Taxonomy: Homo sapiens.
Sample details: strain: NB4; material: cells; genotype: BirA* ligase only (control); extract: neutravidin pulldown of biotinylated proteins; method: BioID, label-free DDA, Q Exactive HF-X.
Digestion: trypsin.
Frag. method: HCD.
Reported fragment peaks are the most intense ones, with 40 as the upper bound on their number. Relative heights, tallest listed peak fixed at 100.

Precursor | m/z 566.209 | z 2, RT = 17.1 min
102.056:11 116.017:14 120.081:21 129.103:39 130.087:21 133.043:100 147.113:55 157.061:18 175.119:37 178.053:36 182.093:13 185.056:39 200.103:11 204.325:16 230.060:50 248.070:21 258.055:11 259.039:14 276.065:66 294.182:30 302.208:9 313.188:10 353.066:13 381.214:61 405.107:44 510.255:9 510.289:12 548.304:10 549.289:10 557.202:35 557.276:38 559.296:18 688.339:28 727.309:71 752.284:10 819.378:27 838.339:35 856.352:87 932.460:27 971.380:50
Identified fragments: 147.113: y1+ +K, 294.182: y2+ +F, 381.214: y3+ +S, 510.255: y4+ +E, 727.309: y6+ +C[+57.0215]G, 856.352: y7+ +E, 971.380: y8+ +D, 276.065: b2+ +C[+57.0215]D, 405.107: b3+ +E, 129.103: y1-H2O+, 130.087: y1-NH3+, 838.339: y7-H2O+, 258.055: b2-H2O+, 133.043: a1+, 248.070: a2+, 557.202: p-H2O++, 102.056: immonium E, 120.081: immonium F
Candidates:
1) C[+57.0215]DEC[+57.0215]GESFK, 99%
Modified residues: carbamidomethylation on C1 and carbamidomethylation on C4 | Chemical formula: C44H66N12O19S2 | Calculated monoisotopic mass: 1130.4009 Da | Matched intensity: 62% | From protein: Zinc finger protein 22 (ZNF22, P17026) | Position in protein: 113-121
Looks chimeric with: QALMEQQQR [z=2] - 175.119: y1+, 200.103: b2+, 313.188: b3+, 559.296: y4+, 688.339: y5+, 819.378: y6+, 932.460: y7+